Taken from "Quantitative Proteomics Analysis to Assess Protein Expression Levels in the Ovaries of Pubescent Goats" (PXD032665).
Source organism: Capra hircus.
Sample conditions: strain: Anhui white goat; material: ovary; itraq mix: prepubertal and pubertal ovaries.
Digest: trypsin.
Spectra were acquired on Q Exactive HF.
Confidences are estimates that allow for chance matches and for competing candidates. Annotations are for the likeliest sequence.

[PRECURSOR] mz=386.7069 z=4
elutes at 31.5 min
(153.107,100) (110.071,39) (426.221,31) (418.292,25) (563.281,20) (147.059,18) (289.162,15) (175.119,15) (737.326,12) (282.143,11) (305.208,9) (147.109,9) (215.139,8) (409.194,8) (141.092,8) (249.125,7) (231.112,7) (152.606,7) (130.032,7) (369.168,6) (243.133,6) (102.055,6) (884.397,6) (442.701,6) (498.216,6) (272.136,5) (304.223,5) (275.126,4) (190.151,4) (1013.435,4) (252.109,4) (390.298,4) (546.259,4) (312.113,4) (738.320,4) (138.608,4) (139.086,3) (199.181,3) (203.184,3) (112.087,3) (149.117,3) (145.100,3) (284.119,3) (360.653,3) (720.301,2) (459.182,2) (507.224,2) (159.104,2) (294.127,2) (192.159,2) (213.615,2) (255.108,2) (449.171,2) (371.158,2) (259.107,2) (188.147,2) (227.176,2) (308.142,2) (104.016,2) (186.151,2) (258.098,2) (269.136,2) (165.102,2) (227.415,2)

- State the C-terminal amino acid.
  R, arginine.

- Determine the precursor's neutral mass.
  Computed: 1542.798 Da. Method: (m/z − 1.00728) × 4.

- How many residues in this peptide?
  Peptide length = 9 residues.

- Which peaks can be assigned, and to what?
  175.119 [y1 +R], 289.162 [y2 +N], 426.221 [y3 +H], 213.615 [y3(2+)], 563.281 [y4 +H], 282.143 [y4(2+)], 737.326 [y5 +C[Propionamide]], 369.168 [y5(2+)], 884.397 [y6 +F], 442.701 [y6(2+)], 1013.435 [y7 +E], 507.224 [y7(2+)], 418.292 [b1 +[iTRAQ8plex]-L], 272.136 [y2-NH3], 409.194 [y3-NH3], 546.259 [y4-NH3], 720.301 [y5-NH3], 360.653 [y5-NH3(2+)], 498.216 [y7-H2O(2+)], 390.298 [a1], 215.139 [internal IE-CO], 243.133 [internal IE], 252.109 [internal HN], 275.126 [internal HH], 284.119 [internal C[Propionamide]H-CO], 312.113 [internal C[Propionamide]H], 449.171 [internal C[Propionamide]HH], 459.182 [internal FC[Propionamide]H], 102.055 [imm(E)], 110.071 [imm(H)], 112.087 [imm(R-NH3)]

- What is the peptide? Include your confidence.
  [iTRAQ8plex]-LIEFC[Propionamide]HHNR (prob. 90%)